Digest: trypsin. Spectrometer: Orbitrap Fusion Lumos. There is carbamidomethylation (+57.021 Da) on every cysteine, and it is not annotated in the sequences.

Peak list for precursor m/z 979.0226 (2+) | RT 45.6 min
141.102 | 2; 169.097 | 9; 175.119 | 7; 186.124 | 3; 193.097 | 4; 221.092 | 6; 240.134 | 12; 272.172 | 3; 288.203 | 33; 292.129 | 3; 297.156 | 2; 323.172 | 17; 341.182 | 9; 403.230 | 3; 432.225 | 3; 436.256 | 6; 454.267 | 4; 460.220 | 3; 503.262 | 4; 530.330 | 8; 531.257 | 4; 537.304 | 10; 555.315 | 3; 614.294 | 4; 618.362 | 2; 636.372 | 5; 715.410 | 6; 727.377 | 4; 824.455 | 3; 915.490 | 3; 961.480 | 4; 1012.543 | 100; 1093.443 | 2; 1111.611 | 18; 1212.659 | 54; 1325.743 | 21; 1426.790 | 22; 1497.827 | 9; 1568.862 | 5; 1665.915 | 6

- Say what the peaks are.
  175.119 y1, 288.203 y2, 403.230 y3, 715.410 y7, 915.490 y9, 1012.543 y10, 1111.611 y11, 1212.659 y12, 1325.743 y13, 1426.790 y14, 1497.827 y15, 1568.862 y16, 1665.915 y17, 221.092 b2, 292.129 b3, 460.220 b5, 531.257 b6, 824.455 y17-H2O^2+, 614.294 b7-H2O, 727.377 b8-H2O, 193.097 a2, 432.225 a5, 503.262 a6, 141.102 int AP-CO, 169.097 int AP, 240.134 int APA, 341.182 int PAAT, 454.267 int PAATI, 555.315 int PAATIT

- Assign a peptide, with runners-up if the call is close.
  #1 GYAPAATITVPAEAAAVDLR - 99%